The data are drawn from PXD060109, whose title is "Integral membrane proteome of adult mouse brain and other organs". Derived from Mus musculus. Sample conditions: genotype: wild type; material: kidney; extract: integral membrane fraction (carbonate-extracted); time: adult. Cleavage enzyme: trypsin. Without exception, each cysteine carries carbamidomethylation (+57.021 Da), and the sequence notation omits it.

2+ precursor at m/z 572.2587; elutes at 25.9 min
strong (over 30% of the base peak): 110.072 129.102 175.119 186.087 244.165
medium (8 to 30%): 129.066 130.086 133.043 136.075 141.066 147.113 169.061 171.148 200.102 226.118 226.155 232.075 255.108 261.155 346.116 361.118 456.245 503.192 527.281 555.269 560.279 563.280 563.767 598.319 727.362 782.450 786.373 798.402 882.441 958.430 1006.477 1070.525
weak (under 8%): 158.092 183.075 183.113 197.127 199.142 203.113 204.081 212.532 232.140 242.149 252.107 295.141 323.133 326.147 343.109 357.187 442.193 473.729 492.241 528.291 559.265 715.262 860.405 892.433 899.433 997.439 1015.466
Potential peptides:
1) GQCAEAAPDPK [confident, 99%]
Molecular formula: C46H74N14O18S; Theoretical neutral mass: 1142.5026 Da; Mass error: +0.2 ppm; Share of listed intensity explained: 49%; Backbone bonds with an ion: 8 of 10; Protein match: Integrin beta-8 (Itgb8, Q0VBD0); Order taken from the database: G1-Q2, P8-D9
Assignments: y1-H2O at 129.102, y1-NH3 at 130.086, imm(C(cam)) at 133.043, y1 at 147.113, a2 at 158.092, b2-NH3 at 169.061, b2 at 186.087, y2-H2O at 226.155, y2 at 244.165, int. CAE-H2O at 343.109, b3 at 346.116, int. CAE at 361.118, y4 at 456.245, y5 at 527.281, y6 at 598.319, y7 at 727.362, y8 at 798.402, y9 at 958.430